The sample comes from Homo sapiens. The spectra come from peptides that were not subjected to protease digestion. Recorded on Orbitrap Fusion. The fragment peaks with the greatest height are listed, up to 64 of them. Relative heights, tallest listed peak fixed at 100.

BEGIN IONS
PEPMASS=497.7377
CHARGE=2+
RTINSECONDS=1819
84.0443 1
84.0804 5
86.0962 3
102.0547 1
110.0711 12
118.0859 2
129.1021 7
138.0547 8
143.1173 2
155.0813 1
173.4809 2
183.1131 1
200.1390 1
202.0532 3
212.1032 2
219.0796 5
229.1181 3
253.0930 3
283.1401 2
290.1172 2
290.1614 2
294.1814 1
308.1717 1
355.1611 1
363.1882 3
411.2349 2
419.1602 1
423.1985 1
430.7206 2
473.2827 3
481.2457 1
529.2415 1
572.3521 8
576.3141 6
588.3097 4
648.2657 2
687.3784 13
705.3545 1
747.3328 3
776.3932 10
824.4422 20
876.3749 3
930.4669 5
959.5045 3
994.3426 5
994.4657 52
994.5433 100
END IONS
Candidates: {"AM(+15.99)AEPNAKF": 0.90}
Precursor error: +1.9 ppm | Matched intensity: 28% | Bond coverage: 4 of 8 | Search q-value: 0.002 | Taxon: Homo sapiens | Order not fixed by the main ion series: A1-M2, P5-A7, K8-F9
Peak annotations: 994.4657 [parent+], 776.3932 [y7+], 576.3141 [y5+], 84.0804 [immonium K-NH3], 219.0796 [b2+], 290.1172 [b3+], 419.1602 [b4+], 155.0813 [b2-CH4SO+], 84.0443 [immonium E-H2O], 102.0547 [immonium E], 355.1611 [b4-CH4SO+], 705.3545 [y6+], 294.1814 [y2+]
Likely interfering peptide: GLHDGIQRV, 2+, precursor 497.78. Ions: 118.0859 [y1+], 308.1717 [b3+], 423.1985 [b4+], 572.3521 [y5+], 687.3784 [y6+], 824.4422 [y7+]